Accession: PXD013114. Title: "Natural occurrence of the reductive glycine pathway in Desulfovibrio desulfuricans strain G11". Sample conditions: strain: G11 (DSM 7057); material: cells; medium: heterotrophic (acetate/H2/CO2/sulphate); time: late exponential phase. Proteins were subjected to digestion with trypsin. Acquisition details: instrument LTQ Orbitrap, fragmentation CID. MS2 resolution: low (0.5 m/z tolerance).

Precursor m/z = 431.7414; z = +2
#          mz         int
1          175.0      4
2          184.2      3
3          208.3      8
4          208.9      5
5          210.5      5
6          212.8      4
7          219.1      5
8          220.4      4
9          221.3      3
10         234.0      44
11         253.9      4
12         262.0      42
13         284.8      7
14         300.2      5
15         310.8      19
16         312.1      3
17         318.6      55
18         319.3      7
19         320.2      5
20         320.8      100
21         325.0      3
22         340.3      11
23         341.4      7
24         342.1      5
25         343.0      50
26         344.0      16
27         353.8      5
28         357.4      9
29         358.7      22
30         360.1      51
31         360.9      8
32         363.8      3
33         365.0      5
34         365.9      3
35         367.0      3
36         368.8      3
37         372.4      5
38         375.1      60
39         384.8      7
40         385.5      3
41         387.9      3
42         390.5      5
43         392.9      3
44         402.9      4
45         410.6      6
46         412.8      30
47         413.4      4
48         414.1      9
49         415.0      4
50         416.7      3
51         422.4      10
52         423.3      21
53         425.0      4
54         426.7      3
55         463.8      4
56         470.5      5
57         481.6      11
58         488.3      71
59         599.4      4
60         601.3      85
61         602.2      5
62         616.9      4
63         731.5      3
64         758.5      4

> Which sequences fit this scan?
1) NFILEAR (high)

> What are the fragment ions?
y1 = 175.0, a2 = 234.0, b2 = 262.0, y3 or b3 = 375.1, y4 = 488.3, y5 = 601.3, y5 iso1 = 602.2

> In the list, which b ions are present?
b2.

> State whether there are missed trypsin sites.
No missed cleavages.